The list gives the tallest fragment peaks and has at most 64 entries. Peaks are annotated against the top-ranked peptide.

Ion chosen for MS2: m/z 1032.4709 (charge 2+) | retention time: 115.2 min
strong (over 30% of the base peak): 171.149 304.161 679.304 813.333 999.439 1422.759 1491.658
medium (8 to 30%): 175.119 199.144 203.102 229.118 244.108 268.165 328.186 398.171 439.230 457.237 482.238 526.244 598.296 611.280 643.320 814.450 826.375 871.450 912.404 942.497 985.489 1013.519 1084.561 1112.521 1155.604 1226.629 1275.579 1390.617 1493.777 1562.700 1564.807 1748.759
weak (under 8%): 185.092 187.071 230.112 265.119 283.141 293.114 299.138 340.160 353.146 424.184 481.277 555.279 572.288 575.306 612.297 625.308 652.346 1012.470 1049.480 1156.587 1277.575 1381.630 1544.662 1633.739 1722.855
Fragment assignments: 175.119 (y1) | 482.238 (y4) | 611.280 (y5) | 813.333 (y7) | 912.404 (y8) | 999.439 (y9) | 1112.521 (y10) | 1275.579 (y11) | 1390.617 (y12) | 1491.658 (y13) | 1562.700 (y14) | 1633.739 (y15) | 1748.759 (y16) | 203.102 (b2) | 185.092 (b2-H2O) | 555.279 (b6-H2O)
Peptide candidates: {"TTIDAATDYLSVSDESGYR": "near certain"}
Formula: C87H134N22O36 | Calculated monoisotopic mass: 2062.9331 Da | Error: -2.8 ppm | Source protein: CUB domain-containing protein (Bd1137, Q6MNU6) | Protein positions: 1151-1169
Likely interfering peptide: WGVSAAAPVAAAAAGPAAAVEEK, charge 2, m/z 1033.04; its peaks: 244.108 (b2) | 575.306 (y5) | 643.320 (b7) | 871.450 (y9) | 1084.561 (y12) | 1155.604 (y13) | 1422.759 (y16)

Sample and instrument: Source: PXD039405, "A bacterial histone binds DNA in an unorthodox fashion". The peptides come from proteins digested with trypsin. Which fragmentation method? HCD.